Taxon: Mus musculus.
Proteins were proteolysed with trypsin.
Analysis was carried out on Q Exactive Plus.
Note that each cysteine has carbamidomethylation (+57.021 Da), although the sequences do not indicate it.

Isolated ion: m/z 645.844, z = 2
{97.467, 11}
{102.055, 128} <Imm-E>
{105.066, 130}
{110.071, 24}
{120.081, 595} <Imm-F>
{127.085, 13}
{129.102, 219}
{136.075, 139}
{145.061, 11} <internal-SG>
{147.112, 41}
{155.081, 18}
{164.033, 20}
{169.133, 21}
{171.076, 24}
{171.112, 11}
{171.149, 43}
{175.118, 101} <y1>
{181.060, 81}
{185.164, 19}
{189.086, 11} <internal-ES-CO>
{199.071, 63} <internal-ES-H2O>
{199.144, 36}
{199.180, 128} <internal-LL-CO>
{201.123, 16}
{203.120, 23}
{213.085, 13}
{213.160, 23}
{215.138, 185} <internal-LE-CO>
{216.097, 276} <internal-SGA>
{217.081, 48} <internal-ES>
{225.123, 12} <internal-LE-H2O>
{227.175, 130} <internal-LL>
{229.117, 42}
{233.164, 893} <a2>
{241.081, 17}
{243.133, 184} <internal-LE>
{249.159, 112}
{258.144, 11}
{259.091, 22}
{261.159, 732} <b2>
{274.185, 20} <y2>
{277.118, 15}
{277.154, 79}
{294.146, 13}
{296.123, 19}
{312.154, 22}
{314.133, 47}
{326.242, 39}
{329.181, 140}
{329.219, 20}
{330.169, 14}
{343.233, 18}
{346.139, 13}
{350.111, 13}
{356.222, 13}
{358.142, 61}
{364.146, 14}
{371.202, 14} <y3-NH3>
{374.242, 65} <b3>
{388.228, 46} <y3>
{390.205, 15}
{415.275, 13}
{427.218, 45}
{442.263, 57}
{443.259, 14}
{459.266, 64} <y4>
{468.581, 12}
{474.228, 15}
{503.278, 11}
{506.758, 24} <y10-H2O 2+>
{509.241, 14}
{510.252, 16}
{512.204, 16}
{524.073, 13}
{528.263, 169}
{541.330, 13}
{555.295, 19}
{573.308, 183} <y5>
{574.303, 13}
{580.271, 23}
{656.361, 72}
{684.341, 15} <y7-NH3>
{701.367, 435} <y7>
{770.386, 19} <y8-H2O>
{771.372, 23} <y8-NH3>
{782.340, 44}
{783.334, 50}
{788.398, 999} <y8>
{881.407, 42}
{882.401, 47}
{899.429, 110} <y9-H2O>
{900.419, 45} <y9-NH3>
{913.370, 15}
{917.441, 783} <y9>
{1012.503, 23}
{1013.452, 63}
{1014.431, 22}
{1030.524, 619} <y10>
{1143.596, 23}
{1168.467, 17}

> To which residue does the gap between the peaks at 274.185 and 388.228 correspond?
The gap amounts to 114.043; the matching residue is asparagine (N) at residue mass 114.043.

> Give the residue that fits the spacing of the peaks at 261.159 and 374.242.
The peaks are 113.083 apart, matching leucine or isoleucine (L/I) with residue mass 113.084.

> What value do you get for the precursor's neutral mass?
1289.673 Da [(m/z − 1.00728) × 2].

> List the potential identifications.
{"FLLESGANANVR": "firm"}